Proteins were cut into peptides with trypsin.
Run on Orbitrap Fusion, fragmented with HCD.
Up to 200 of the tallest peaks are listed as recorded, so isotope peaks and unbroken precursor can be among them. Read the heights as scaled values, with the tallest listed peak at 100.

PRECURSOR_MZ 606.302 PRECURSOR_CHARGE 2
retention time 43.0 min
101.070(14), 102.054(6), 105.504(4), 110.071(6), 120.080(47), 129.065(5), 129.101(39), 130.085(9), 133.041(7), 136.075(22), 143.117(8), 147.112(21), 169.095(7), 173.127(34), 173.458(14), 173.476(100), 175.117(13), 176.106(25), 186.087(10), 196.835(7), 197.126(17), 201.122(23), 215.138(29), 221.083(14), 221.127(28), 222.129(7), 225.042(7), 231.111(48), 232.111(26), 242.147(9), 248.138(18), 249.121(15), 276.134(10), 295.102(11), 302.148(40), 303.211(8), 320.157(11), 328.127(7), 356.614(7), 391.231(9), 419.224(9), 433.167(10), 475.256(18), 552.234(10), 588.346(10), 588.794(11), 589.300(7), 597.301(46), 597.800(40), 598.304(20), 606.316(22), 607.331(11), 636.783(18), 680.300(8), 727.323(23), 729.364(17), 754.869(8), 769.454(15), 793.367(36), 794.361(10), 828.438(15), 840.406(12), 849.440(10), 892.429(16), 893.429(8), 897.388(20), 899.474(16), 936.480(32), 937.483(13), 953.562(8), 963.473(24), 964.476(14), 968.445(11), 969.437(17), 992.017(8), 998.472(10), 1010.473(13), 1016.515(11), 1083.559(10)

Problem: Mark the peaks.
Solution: 147.112 y1+ +K, 552.234 y4+ +EEM[+15.9949], 793.367 y6+ +IQ, 892.429 y7+ +V, 963.473 y8+ +A, 249.121 b2+ +FT, 320.157 b3+ +A, 419.224 b4+ +V, 129.101 y1-H2O+, 130.085 y1-NH3+, 276.134 y2-H2O+, 828.438 y7-CH4SO+, 899.474 y8-CH4SO+, 231.111 b2-H2O+, 302.148 b3-H2O+, 221.127 a2+, 391.231 a4+, 597.301 parent-H2O++, 101.070 immonium Q, 102.054 immonium E, 120.080 immonium F, 222.129 a2+ iso1, 597.800 parent-H2O++ iso1, 598.304 parent-H2O++ iso2, 893.429 y7+ iso1, 964.476 y8+ iso1

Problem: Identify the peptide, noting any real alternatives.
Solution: FTAVIQEEM[+15.9949]K - 99%

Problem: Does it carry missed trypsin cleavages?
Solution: No missed cleavages.

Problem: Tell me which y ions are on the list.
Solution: y1, y4, y6, y7 and y8.